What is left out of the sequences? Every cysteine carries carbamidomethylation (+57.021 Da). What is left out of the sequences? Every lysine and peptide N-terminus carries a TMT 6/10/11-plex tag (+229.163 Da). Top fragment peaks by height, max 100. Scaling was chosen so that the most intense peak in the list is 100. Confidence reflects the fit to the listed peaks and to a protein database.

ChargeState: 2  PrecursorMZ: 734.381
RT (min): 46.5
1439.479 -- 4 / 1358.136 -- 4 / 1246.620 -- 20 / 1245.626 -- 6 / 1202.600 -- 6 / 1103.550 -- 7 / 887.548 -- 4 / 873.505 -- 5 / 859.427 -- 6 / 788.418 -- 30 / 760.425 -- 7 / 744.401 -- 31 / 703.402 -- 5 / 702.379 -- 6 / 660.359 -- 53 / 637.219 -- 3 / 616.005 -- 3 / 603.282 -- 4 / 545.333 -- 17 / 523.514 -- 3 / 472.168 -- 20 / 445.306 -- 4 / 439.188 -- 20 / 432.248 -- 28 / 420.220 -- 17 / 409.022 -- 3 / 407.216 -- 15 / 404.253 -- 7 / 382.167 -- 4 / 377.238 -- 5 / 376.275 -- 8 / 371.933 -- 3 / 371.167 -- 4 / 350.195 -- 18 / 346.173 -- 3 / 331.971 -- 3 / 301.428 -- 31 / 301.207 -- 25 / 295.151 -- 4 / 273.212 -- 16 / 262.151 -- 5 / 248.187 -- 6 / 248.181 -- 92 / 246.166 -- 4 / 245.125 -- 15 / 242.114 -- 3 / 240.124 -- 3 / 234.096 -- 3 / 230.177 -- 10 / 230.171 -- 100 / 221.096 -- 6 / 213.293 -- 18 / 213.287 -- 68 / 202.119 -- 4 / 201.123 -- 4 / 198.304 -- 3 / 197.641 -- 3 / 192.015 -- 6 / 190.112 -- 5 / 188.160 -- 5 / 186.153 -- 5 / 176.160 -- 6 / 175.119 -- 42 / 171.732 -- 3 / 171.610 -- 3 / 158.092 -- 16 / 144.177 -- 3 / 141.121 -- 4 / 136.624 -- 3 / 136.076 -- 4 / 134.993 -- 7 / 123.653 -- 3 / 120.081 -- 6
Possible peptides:
- AMLDQLM[+15.9949]GTSR: 99%
Mods: oxidation on M7 | Chemical formula: C57[13C]4H107N16[15N]O20S2 | Theoretical neutral mass: 1466.7424 Da | From protein: Putative RNA-binding protein Luc7-like 2 (Luc7l2, Q7TNC4) | Precursor neutral mass: 1466.747 Da | Order taken from the database: L6-M7, G8-T9
Matched peaks:
ion	m/z
y1-NH3	158.092
y1	175.119
whole tag	230.171
y2-NH3	245.125
y2	262.151
a1	273.212
b1	301.207
y3-NH3	346.173
a2	404.253
y4	420.220
b2	432.248
b3	545.333
b4	660.359
parent-CH4SO++	702.379
y7-CH4SO	744.401
a5	760.425
b5	788.418
y8-CH4SO	859.427
y10-CH4SO	1103.550

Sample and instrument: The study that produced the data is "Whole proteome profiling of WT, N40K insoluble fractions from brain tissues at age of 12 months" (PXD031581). Species: Mus musculus. The sample: run type: fraction series; material: hippocampus; time: 12 months of age; extract: RIPA-insoluble fraction (8 M urea, 2% SDS); tmt mix: wild type and N40K transgenic; fraction: 35. Proteins were proteolysed with trypsin. MS instrument: Q Exactive HF | fragmentation: HCD.